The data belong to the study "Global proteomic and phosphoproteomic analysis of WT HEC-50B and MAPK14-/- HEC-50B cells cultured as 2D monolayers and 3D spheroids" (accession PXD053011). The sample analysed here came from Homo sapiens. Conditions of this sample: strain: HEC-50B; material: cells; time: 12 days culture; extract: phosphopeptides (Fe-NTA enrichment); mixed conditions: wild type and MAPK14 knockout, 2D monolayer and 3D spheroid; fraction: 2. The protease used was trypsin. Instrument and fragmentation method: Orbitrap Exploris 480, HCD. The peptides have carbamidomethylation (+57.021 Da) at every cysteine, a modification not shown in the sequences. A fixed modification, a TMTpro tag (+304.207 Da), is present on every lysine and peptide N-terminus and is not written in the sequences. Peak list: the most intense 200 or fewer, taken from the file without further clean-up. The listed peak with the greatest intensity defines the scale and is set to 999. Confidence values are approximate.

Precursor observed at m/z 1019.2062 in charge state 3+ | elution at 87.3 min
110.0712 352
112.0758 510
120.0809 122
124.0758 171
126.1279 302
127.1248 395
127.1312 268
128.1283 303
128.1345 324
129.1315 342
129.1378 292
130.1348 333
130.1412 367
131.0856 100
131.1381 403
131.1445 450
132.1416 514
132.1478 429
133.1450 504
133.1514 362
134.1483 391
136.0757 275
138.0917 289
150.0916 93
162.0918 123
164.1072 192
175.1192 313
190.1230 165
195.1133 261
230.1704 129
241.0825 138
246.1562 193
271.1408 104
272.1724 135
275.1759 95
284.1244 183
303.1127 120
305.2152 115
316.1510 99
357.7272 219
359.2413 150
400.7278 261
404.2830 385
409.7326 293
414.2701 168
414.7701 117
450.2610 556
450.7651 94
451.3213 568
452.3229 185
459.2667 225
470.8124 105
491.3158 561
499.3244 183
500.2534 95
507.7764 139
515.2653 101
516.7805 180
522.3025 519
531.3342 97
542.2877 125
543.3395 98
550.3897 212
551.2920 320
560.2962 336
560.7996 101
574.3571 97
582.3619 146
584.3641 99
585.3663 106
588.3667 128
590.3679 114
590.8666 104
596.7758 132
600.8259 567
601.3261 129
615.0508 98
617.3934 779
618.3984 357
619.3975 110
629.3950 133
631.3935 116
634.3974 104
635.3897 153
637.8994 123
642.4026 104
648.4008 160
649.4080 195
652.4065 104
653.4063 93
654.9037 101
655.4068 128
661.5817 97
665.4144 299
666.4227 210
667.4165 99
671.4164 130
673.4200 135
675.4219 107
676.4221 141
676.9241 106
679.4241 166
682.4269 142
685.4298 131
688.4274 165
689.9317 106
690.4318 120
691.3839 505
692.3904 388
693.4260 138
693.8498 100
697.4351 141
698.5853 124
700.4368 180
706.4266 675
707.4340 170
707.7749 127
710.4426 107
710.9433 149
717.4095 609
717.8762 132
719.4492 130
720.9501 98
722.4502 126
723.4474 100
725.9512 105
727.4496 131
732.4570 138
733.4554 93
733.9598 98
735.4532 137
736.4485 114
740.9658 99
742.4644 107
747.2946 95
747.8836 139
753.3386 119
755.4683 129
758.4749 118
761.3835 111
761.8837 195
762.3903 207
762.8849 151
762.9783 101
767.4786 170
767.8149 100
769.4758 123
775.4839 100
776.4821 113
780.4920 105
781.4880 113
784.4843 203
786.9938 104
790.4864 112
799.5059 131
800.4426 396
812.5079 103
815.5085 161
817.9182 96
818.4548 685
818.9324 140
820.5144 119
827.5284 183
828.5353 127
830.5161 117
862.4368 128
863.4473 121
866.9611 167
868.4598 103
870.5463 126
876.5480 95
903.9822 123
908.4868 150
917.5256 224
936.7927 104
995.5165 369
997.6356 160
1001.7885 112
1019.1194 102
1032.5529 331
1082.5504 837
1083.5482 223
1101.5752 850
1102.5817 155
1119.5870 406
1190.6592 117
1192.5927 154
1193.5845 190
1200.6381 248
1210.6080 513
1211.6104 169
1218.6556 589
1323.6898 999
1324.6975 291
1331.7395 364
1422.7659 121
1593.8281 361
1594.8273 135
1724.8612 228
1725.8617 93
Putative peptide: VSPETVDSVIMGNVLQSSSDAIYLAR (confidence 0.99)
Elemental formula: C126[13C]7H220N32[15N]2O45S; Error: +3.3 ppm; Matched intensity: 46%; Cleavages seen: 23 of 25; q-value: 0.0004; Protein match: 3-ketoacyl-CoA thiolase, mitochondrial (ACAA2, P42765); Position in protein: 46-71; Species: Homo sapiens; Observed mass: 3054.597 Da
What each peak is:
ion	m/z
y1	175.1192
y2	246.1562
y3	359.2413
y4	522.3025
y5	635.3897
y6	706.4266
y8	908.4868
y9	995.5165
y10	1082.5504
y11	1210.6080
y12	1323.6898
y13	1422.7659
y15	1593.8281
y16	1724.8612
b1	404.2830
b2	491.3158
b3	588.3667
b4	717.4095
b5	818.4548
b6	917.5256
b7	1032.5529
b8	1119.5870
b9	1218.6556
b10	1331.7395
y11-H2O	1192.5927
y11-NH3	1193.5845
b5-H2O	800.4426
b8-H2O	1101.5752
b9-H2O	1200.6381
a9	1190.6592
GNV internal	271.1408
MGN internal	303.1127
TVD internal	316.1510
immonium Y	136.0757
cleaved tag	305.2152
reporter ion	126.1279
reporter ion	127.1248
reporter ion	127.1312
reporter ion	128.1283
reporter ion	128.1345
reporter ion	129.1315
reporter ion	129.1378
reporter ion	130.1348
reporter ion	130.1412
reporter ion	131.1381
reporter ion	131.1445
reporter ion	132.1416
reporter ion	132.1478
reporter ion	133.1450
reporter ion	133.1514
reporter ion	134.1483
y6 iso1	707.4340
y10 iso1	1083.5482
b8-H2O iso1	1102.5817
y11 iso1	1211.6104
y12 iso1	1324.6975
y15 iso1	1594.8273
y16 iso1	1725.8617